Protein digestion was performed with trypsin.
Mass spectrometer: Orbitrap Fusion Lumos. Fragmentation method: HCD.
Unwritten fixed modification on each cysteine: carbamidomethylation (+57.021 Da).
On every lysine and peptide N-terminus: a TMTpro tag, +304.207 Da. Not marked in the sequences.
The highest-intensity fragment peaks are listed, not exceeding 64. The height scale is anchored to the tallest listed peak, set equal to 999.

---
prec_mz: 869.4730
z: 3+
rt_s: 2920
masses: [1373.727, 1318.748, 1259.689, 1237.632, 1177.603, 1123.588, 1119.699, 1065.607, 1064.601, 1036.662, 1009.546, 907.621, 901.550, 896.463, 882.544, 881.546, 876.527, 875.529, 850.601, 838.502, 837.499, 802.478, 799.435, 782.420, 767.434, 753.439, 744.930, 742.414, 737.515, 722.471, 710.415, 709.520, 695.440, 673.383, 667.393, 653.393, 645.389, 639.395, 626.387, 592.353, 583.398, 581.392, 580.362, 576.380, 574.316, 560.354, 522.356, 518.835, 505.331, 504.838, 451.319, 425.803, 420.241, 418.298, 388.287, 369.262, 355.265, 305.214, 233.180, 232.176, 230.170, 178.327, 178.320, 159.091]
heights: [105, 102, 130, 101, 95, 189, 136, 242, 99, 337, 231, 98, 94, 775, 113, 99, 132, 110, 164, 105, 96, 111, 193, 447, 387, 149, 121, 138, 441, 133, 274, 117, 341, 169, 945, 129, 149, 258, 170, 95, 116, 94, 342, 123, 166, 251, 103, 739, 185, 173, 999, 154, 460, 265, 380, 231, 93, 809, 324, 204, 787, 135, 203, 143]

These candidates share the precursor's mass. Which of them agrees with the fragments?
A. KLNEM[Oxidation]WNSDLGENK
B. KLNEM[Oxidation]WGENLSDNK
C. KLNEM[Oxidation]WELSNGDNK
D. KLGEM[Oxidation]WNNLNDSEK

(D)

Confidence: 99%
Matched peaks: 159.091 [immonium W] | 305.214 [whole tag] | 369.262 [b1^2+] | 425.803 [b2^2+] | 451.319 [y1] | 518.835 [b4^2+] | 580.362 [y2] | 592.353 [b5^2+] | 667.393 [y3] | 709.520 [a1] | 737.515 [b1] | 742.414 [b7^2+] | 782.420 [y4] | 799.435 [b8^2+] | 850.601 [b2] | 896.463 [y5] | 907.621 [b3] | 1009.546 [y6] | 1036.662 [b4] | 1119.699 [b5-CH4SO] | 1123.588 [y7] | 1237.632 [y8]